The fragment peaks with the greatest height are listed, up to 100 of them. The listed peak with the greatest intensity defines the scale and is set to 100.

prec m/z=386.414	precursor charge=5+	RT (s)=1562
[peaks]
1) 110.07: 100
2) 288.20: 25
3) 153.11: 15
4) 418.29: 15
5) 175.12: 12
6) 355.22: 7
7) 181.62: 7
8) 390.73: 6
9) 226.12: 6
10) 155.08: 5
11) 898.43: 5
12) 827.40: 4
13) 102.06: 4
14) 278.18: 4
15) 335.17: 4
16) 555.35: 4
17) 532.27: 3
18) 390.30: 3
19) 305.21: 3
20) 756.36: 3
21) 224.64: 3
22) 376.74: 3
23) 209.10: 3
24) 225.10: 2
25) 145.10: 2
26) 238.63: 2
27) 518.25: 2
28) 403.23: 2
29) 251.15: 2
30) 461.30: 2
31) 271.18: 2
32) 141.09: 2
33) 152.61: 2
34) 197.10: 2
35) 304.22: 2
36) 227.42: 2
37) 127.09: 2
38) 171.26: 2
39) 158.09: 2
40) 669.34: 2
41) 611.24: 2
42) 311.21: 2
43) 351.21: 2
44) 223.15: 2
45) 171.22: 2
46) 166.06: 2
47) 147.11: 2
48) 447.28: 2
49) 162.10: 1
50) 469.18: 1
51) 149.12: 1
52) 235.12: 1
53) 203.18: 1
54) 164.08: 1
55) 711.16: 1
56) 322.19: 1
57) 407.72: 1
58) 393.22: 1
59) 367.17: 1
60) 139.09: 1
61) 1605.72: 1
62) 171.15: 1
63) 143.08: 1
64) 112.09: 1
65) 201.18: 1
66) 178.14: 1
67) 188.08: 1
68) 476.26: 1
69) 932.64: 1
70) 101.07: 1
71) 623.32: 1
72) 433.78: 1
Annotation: y_1 +R 175.12 | y_2 +I 288.20 | y_3 +D 403.23 | y_4 +E 532.27 | y_5 +H 669.34 | y_5++ 335.17 | y_6 +S 756.36 | y_7 +A 827.40 | y_8 +A 898.43 | y_9++ +H 518.25 | b_1 +[iTRAQ8plex]-L 418.29 | b_2 +H 555.35 | b_2++ 278.18 | b_4++ +PG 355.22 | b_5++ +A 390.73 | b_6++ +L 447.28 | y_1-NH3 158.09 | y_2-NH3 271.18 | a_1 390.30 | PG-CO internal 127.09 | AA internal 143.08 | PG internal 155.08 | SH-CO internal 197.10 | HA internal 209.10 | LH-CO internal 223.15 | SH internal 225.10 | PGA internal 226.12 | HP internal 235.12 | LH internal 251.15 | ALH internal 322.19 | HAAS internal 367.17 | PGALH internal 476.26 | E immonium 102.06 | H immonium 110.07 | R-NH3 immonium 112.09 | whole tag 305.21
Plausible peptides:
  [iTRAQ8plex]-LHPGALHAASHEDIR [0.99]
Modifications: an iTRAQ 8-plex tag on the N-terminus | Formula: C77[13C]7H134N27[15N]O24 | Matched intensity: 76% | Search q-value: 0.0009 | Measured neutral mass: 1927.034 Da

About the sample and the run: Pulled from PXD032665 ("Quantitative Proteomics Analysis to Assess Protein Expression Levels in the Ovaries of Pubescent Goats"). The sample under study is from Capra hircus. Conditions of this sample: strain: Anhui white goat; material: ovary; itraq mix: prepubertal and pubertal ovaries. Digestion: trypsin. The mass spectrometer used for acquisition was Q Exactive HF.